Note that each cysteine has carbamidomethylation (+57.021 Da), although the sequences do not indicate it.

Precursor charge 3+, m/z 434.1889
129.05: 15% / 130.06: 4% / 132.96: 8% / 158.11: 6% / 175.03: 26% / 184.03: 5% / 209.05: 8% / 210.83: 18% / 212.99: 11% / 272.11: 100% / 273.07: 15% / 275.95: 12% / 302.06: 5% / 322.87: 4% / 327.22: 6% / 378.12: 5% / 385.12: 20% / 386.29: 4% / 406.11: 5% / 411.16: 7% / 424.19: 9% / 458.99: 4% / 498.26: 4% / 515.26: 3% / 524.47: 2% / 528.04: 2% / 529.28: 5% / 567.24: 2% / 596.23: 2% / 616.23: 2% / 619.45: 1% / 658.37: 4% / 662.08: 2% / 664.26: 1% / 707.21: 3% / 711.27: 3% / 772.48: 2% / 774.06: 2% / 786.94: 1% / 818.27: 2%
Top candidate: SCHICNAADPR
Estimated probability: 0.99
PTMs: only the fixed ones
Chemical formula: C50H81N19O18S2
Precursor error: +0.0 ppm
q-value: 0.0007
Protein match: Laminin subunit gamma-1 (lamc1, Q1LVF0)
Order taken from the database: S1-H3, A7-D9
What each peak is:
y1-NH3+ 158.11
y1+ 175.03
y2+ 272.11
b3+ 385.12
b3+ isotope 386.29
y8++ 458.99
b4+ 498.26
b9++ 515.26
y5+ 529.28
b5+ 658.37

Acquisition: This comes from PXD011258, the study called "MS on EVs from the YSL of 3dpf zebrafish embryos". Derived from Danio rerio. Digested with trypsin. Instrument and fragmentation method: LTQ Orbitrap, HCD. Fragment masses are of low resolution, good to about 0.5 m/z.